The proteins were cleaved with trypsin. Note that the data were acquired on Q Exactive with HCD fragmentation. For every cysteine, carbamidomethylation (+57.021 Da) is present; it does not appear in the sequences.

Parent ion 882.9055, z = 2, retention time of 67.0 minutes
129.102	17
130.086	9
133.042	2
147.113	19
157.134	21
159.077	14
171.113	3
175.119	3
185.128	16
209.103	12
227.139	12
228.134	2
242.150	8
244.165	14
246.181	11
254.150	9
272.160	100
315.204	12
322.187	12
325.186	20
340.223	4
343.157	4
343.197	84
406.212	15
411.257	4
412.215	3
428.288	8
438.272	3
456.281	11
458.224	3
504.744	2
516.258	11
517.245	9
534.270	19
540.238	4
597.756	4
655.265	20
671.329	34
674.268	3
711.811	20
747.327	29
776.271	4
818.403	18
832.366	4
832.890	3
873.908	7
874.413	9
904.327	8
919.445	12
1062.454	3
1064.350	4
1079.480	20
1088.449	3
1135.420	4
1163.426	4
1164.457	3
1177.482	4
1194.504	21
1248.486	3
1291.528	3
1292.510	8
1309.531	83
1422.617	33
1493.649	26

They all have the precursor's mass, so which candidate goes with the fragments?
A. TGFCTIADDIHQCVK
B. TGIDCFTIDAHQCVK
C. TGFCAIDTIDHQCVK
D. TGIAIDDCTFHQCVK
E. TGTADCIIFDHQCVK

D, that is, TGIAIDDCTFHQCVK. Matches (b and y ions) = 7 for A, 10 for B, 7 for C, 21 for D and 7 for E.

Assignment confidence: 99%
Explained peaks: y1-H2O (129.102), y1-NH3 (130.086), imm C(cam) (133.042), y1 (147.113), IA-CO internal (157.134), b2 (159.077), GI internal (171.113), IA internal (185.128), GIA internal (242.150), a3 (244.165), y2 (246.181), b3-H2O (254.150), b3 (272.160), a4 (315.204), b4-H2O (325.186), b4 (343.197), y3 (406.212), a5 (428.288), b5-H2O (438.272), b5 (456.281), y4-H2O (516.258), y4-NH3 (517.245), y4 (534.270), y8++ (540.238), y9++ (597.756), y10++ (655.265), y5 (671.329), y11++ (711.811), y12++ (747.327), y6 (818.403), precursor-H2O++ (873.908), precursor-H2O++ M+1 (874.413), y7 (919.445), y8-NH3 (1062.454), y8 (1079.480), y9-NH3 (1177.482), y9 (1194.504), y10-H2O (1291.528), y10-NH3 (1292.510), y10 (1309.531), y11 (1422.617), y12 (1493.649)